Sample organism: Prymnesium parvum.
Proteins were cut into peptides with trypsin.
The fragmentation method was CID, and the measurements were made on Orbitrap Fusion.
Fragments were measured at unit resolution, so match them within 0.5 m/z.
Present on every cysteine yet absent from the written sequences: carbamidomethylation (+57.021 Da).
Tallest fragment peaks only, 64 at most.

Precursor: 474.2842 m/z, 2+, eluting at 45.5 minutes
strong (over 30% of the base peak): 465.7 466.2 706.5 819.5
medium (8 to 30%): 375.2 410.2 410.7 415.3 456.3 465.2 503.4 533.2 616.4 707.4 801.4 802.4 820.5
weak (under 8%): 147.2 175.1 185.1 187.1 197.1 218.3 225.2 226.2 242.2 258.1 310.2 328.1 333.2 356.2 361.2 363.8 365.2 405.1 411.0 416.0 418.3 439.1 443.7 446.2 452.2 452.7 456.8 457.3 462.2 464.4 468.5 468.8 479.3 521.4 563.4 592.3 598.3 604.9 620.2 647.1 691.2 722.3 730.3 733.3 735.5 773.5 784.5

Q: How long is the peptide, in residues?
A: The peptide is 8 residues long.

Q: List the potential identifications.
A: KLNINFAK (0.99)

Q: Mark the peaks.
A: 147.2: y1; 225.2: b2-17; 242.2: b2; 356.2: b3; 365.2: y3; 410.2: y7^2; 452.2: b4-17; 462.2: y4-17; 465.7: parent-18^2; 466.2: parent-17^2; 479.3: y4; 592.3: y5; 706.5: y6; 707.4: y6 isotope; 730.3: b6; 801.4: b7; 819.5: y7; 820.5: y7 isotope

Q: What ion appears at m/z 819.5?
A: Peak m/z 819.5 -> y7: the last 7 residues (LNINFAK), charge 1+.

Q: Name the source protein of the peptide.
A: RRM domain-containing protein (AB1Y20_001594, A0AB34KE32), residues 605 to 612.